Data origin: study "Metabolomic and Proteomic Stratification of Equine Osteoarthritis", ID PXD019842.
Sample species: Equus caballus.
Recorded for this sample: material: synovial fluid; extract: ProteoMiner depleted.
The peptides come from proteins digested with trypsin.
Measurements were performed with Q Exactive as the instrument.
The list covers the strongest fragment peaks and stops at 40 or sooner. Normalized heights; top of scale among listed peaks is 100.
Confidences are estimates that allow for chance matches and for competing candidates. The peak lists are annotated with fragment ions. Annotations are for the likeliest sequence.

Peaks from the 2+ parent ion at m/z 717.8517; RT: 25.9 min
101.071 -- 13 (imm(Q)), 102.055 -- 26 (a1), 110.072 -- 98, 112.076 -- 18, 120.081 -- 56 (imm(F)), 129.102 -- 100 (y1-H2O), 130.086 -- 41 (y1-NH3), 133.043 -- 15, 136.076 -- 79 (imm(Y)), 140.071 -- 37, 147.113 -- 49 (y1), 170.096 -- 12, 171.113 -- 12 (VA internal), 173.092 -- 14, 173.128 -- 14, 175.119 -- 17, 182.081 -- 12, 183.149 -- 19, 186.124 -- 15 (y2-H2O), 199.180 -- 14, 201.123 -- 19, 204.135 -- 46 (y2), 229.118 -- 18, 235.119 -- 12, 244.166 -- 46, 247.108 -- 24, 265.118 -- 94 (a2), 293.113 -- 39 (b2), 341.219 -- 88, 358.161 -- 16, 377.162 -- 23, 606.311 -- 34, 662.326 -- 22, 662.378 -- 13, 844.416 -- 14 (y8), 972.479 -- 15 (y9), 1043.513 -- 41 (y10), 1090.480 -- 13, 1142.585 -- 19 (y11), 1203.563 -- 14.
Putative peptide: EYVAQFEASALGK and a sodium ion in place of a proton (+21.982 Da), position not fixed by the fragments
Certainty: strong
Taxon: Equus caballus; Observed mass: 1433.689 Da